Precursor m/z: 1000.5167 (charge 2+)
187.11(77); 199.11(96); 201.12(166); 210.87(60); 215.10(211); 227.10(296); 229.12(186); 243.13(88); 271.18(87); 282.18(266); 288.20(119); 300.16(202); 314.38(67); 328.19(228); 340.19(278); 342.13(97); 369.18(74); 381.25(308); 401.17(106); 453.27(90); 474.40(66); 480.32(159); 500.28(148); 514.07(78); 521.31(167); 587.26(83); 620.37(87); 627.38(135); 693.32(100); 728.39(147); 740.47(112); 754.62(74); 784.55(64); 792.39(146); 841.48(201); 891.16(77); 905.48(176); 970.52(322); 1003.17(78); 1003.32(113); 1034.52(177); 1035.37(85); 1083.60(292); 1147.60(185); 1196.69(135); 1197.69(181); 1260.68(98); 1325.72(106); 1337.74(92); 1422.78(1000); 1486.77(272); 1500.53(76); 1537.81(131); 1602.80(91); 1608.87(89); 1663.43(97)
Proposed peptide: VDIADPELLELVEM[Oxidation]ELR
Estimated confidence: firm, 99%
Could also be: -
PTMs: oxidation on M14 | Chemical formula: C87H146N20O31S | Theoretical neutral mass: 1999.0184 Da | Error: +0.2 ppm | Intensity explained: 60% | Bond coverage: 10 of 16 | Protein match: Elongation factor Tu (tuf, Q8KAH0) | Residues: 138-154 | Order not fixed by the main ion series: V1-D2, A4-D5, P6-E7, E13-E15, L16-R17
Explained peaks:
187.11(77) a(2)+; 199.11(96) ?; 201.12(166) ?; 210.87(60) ?; 215.10(211) b(2)+; 227.10(296) ?; 229.12(186) ?; 243.13(88) ?; 271.18(87) y(2)-NH3+; 282.18(266) ?; 288.20(119) y(2)+; 300.16(202) DIA internal; 314.38(67) ?; 328.19(228) b(3)+; 340.19(278) PEL internal; 342.13(97) DPE internal; 369.18(74) ?; 381.25(308) ?; 401.17(106) ?; 453.27(90) PELL internal; 474.40(66) ?; 480.32(159) ?; 500.28(148) y(4)-CH4SO+; 514.07(78) ?; 521.31(167) ?; 587.26(83) ?; 620.37(87) ?; 627.38(135) ?; 693.32(100) y(5)+; 728.39(147) y(6)-CH4SO+; 740.47(112) ?; 754.62(74) ?; 784.55(64) ?; 792.39(146) y(6)+; 841.48(201) y(7)-CH4SO+; 891.16(77) ?; 905.48(176) y(7)+; 970.52(322) y(8)-CH4SO+; 1003.17(78) ?; 1003.32(113) ?; 1034.52(177) y(8)+; 1035.37(85) ?; 1083.60(292) y(9)-CH4SO+; 1147.60(185) y(9)+; 1196.69(135) y(10)-CH4SO+; 1197.69(181) y(10)-CH4SO+ M+1; 1260.68(98) y(10)+; 1325.72(106) y(11)-CH4SO+; 1337.74(92) ?; 1422.78(1000) y(12)-CH4SO+; 1486.77(272) y(12)+; 1500.53(76) ?; 1537.81(131) y(13)-CH4SO+; 1602.80(91) ?; 1608.87(89) ?; 1663.43(97) ?

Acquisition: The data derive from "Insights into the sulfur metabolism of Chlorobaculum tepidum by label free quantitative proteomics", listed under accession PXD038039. Organism(s): Chlorobaculum tepidum TLS. Recorded for this sample: material: whole cell lysate; time: 40 hours post incubation. The digestion used trypsin. Precursor fragmentation: HCD.